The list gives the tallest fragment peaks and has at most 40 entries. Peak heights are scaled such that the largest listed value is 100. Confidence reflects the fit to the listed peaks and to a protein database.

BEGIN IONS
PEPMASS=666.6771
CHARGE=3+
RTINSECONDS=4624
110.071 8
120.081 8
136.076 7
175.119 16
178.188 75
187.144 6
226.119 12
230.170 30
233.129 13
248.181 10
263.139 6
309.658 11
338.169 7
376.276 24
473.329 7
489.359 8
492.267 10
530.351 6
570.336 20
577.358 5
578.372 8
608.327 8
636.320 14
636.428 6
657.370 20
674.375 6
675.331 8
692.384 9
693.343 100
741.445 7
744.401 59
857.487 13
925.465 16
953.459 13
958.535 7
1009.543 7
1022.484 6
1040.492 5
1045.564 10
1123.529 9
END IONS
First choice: [TMT6plex]-FDGSGPYSTLSSPQLGR
Confidence: firm, 99%
Chemical formula: C85[13C]4H137N22[15N]O29
Residues whose order the peaks leave open: F1-D2, G3-S4, P6-Y7, P13-G16
Peak labels:
- b5, 693.343
- y7, 744.401
- whole tag, 230.170
- y6, 657.370
- y5, 570.336
- a7, 925.465
- y1, 175.119
- b4, 636.320
- b7, 953.459
- y8, 857.487
- internal-PQ, 226.119
- b2, 492.267
- y10, 1045.564
- b9-H2O, 1123.529
- imm. F, 120.081
- b5-H2O, 675.331
- a4, 608.327
- y9, 958.535
- imm. Y, 136.076
- b8-H2O, 1022.484
- b8, 1040.492

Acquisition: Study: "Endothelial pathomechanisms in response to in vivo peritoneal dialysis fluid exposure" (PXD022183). Sample organism: Homo sapiens. The protease used was trypsin. Fragmentation: HCD; instrument: Q Exactive.